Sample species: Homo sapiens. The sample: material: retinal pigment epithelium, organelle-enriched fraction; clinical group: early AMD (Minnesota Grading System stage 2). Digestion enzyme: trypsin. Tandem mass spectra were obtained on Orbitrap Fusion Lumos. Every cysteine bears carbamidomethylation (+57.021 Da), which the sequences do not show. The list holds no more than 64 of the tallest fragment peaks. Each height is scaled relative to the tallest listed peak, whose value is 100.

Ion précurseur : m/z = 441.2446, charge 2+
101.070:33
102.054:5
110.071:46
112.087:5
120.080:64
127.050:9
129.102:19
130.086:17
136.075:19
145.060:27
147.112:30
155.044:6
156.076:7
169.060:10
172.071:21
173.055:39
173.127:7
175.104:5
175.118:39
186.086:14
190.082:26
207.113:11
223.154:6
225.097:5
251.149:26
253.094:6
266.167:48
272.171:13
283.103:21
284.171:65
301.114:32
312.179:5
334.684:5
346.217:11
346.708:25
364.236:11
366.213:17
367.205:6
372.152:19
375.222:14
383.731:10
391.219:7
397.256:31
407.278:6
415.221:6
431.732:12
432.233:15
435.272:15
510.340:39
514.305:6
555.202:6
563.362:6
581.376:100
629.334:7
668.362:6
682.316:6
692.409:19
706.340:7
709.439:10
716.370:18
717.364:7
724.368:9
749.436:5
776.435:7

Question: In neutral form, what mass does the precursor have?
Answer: From (m/z − 1.00728) × 2 we get 880.475 Da.

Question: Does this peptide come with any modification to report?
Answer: Negative.

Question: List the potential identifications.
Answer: DGQALLHK [high, 99%]

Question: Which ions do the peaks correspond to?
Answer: y1 = 147.112, y2 = 284.171, y3 = 397.256, y4 = 510.340, y5 = 581.376, y6 = 709.439, y7++ = 383.731, b2 = 173.055, b3 = 301.114, b4 = 372.152, y1-H2O = 129.102, y1-NH3 = 130.086, y6-NH3 = 692.409, y6-NH3++ = 346.708, y7-NH3 = 749.436, y7-NH3++ = 375.222, b2-H2O = 155.044, b3-H2O = 283.103, b7-H2O = 717.364, a2 = 145.060, int(GQ) = 186.086, int(LH-CO) = 223.154, int(LH) = 251.149, int(LLH) = 364.236, int(ALLH) = 435.272, Q immonium = 101.070, H immonium = 110.071

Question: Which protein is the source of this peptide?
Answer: Retinoid isomerohydrolase (RPE65, Q16518), residues 62 to 69.

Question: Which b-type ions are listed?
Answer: b2, b3 and b4.